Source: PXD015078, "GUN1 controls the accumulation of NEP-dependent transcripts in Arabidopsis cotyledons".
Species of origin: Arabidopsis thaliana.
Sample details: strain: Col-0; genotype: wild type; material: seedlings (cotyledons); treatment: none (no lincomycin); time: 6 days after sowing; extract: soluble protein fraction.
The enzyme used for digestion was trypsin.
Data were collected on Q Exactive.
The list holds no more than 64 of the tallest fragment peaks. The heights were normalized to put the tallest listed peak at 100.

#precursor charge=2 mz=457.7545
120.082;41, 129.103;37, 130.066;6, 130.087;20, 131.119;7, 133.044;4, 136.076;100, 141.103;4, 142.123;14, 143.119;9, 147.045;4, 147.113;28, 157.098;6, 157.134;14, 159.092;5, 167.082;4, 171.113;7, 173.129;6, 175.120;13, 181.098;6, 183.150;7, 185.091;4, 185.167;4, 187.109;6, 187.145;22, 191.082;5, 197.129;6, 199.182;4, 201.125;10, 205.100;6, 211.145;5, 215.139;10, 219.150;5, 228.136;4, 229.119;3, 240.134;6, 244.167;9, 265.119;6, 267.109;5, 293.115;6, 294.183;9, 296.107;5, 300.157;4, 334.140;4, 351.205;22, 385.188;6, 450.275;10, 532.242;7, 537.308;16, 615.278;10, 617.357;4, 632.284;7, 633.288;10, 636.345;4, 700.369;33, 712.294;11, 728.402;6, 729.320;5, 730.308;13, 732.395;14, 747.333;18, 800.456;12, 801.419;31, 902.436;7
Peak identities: 136.08 = imm(Y), 120.08 = imm(F), 129.10 = y1-H2O, 700.37 = y6, 801.42 = y7, 147.11 = y1, 351.21 = y3, 187.15 = a2, 130.09 = y1-NH3, 537.31 = y5, 215.14 = b2, 450.28 = y4, 294.18 = y2, 157.10 = internal VG, 205.10 = internal GF, 265.12 = internal TY, 187.11 = internal SV, 197.13 = b2-H2O
Shortlist:
* ITYSVGFK - 99%
Calculated monoisotopic mass: 913.4909 Da
Precursor error: +3.9 ppm
Matched intensity: 56%
Bond coverage: 7 of 7
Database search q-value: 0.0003
Residues whose order the peaks leave open: none